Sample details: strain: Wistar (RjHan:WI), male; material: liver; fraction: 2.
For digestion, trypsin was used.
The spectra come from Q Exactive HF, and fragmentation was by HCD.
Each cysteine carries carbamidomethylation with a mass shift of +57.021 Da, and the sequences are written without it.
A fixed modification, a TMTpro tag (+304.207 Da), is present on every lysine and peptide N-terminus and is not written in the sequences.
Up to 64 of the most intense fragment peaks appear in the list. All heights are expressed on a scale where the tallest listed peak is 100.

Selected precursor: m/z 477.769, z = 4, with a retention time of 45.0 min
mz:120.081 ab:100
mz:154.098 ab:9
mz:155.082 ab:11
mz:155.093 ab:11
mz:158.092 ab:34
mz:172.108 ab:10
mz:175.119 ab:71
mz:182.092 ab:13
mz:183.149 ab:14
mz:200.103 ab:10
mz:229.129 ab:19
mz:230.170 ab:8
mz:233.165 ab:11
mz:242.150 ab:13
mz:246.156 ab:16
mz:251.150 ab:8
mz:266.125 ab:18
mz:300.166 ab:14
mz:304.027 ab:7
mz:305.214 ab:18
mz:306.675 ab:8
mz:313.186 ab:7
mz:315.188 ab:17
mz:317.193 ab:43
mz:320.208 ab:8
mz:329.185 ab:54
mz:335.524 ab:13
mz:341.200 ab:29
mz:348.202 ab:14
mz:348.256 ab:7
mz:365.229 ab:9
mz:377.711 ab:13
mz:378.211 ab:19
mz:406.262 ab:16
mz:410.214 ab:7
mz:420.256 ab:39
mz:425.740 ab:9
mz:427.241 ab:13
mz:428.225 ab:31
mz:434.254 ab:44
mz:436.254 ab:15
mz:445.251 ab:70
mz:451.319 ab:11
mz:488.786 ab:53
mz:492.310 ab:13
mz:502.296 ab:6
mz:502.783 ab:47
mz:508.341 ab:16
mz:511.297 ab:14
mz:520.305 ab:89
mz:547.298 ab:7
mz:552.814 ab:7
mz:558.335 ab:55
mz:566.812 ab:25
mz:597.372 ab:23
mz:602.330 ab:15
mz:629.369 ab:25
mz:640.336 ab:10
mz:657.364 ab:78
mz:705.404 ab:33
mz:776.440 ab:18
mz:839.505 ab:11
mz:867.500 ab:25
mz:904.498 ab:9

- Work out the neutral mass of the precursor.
  By the relation M = (m/z − 1.00728) × 4, M is 1907.047 Da.

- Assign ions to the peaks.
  {"120.08": "imm(F)", "158.09": "y1-NH3", "172.11": "int QA-CO", "175.12": "y1", "200.10": "int QA", "229.13": "y2-NH3", "242.15": "int LQ", "246.16": "y2", "251.15": "int LH", "266.13": "int HQ", "300.17": "y3-NH3", "305.21": "whole tag", "313.19": "int LQA", "317.19": "y3", "329.19": "b3^2+", "335.52": "b6^3+", "348.20": "int HPL", "377.71": "b4^2+", "378.21": "b7^3+", "406.26": "b1", "425.74": "b5-NH3^2+", "427.24": "y4-H2O", "428.23": "y4-NH3", "434.25": "b5^2+", "445.25": "y4", "492.31": "a2", "502.30": "b2-H2O", "502.78": "b6^2+", "520.31": "b2", "547.30": "int PLHQA", "558.34": "y5", "566.81": "b7^2+", "602.33": "b8^2+", "629.37": "a3", "640.34": "b3-NH3", "657.36": "b3", "705.40": "y6", "776.44": "y7", "839.51": "a5", "867.50": "b5", "904.50": "y8"}

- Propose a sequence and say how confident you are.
  TNHPLHQAFLQAAR (0.99)

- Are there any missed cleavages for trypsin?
  No missed sites.